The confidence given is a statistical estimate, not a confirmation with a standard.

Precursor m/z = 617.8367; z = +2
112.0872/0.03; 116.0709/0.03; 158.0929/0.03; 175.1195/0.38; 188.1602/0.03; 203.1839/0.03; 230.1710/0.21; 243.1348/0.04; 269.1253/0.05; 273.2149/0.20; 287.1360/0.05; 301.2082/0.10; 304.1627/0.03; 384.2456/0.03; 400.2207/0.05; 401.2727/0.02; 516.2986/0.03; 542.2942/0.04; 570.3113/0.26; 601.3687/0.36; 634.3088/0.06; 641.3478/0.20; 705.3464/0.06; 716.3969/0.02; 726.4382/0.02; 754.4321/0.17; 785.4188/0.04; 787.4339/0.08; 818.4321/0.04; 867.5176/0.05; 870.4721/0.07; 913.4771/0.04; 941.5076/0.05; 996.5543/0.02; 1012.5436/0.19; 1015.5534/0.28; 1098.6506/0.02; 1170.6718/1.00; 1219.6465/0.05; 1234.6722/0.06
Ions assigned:
  175.12 y1
  304.16 y2
  601.37 y5
  716.40 y6
  787.43 y7
  301.21 b1
  634.31 b4
  705.35 b5
  818.43 b6
  158.09 y1-NH3
  287.14 y2-NH3
  400.22 y3-NH3
  870.47 y8-CH4SO
  384.25 b2-CH4SO
  570.31 b4-CH4SO
  641.35 b5-CH4SO
  754.43 b6-CH4SO
  867.52 b7-CH4SO
  996.55 b8-CH4SO
  273.21 a1
  1234.67 precursor
  112.09 immonium R-NH3
  230.17 whole tag
Match: [TMT6plex]-AM[Oxidation]ADALLER (prob. 99%)
Modified residues: a TMT 6/10/11-plex tag on the N-terminus and oxidation on M2 | Precursor mass error: -0.1 ppm | Intensity explained: 57% | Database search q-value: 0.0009 | Protein: Serine hydroxymethyltransferase, mitochondrial (SHMT2, P34897) | Protein positions: 360-368 | Order taken from the database: none

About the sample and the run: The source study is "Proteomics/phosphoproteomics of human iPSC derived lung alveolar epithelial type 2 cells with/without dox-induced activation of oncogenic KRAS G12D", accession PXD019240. Biological source: Homo sapiens. The sample: strain: iPSC line with NKX2-1 GFP and SFTPC tdTomato reporters; material: iPSC-derived alveolar epithelial type 2 cells; genotype: doxycycline-inducible KRAS G12D in AAVS1; extract: whole proteome; tmt mix: doxycycline vs vehicle. Protein digestion was performed with trypsin. Data acquired on Q Exactive HF-X. Fragment peaks have been charge-reduced to 1+ wherever their charge could be determined.